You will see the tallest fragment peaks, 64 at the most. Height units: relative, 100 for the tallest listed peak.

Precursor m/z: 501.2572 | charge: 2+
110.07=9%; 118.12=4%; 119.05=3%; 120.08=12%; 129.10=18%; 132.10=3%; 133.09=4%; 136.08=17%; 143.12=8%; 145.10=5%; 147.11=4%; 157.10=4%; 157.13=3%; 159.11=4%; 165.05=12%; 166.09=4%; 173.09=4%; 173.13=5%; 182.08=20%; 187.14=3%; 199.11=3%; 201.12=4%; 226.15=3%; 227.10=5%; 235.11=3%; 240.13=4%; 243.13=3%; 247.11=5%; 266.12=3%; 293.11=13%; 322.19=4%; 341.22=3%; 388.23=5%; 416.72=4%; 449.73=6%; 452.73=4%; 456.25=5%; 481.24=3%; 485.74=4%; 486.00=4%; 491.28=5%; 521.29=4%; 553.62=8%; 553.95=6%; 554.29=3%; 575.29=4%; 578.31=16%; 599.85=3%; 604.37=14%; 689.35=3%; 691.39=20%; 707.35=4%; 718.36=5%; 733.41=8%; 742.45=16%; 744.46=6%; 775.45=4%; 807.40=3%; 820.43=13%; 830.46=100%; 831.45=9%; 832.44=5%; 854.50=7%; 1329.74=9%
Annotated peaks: y1 +Y (182.08), b3 +IAH (322.19), b5 +QA (521.29), b6 +G (578.31), b7 +L (691.39), b8 +E (820.43), y2-H2O (293.11), a2 (157.13), immonium H (110.07), immonium Y (136.08)
What it could be:
- IAHQAGLEY: confident
Calculated monoisotopic mass: 1000.4978 Da
Cleavages seen: 5 of 8
Source protein: Disks large homolog 5 (DLG5, Q8TDM6)
Observed mass: 1000.500 Da
Another precursor seems to contribute: ATPELGSSLK (2+), giving y1 (147.11), b2 (173.09), y5 (491.28), y6 (604.37), y7 (733.41), y8 (830.46)

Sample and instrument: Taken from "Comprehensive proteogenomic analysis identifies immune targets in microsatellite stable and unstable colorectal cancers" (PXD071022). organism=Homo sapiens. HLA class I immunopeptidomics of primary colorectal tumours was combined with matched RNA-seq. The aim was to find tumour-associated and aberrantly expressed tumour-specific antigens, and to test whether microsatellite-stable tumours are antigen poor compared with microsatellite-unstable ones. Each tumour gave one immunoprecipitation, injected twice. Conditions of this sample: material: primary tumor tissue (colon); clinical group: colorectal adenocarcinoma; extract: HLA class I peptides (W6/32 immunoprecipitation). No protease digestion was performed before the peptides were measured. Source instrument: Orbitrap Ascend.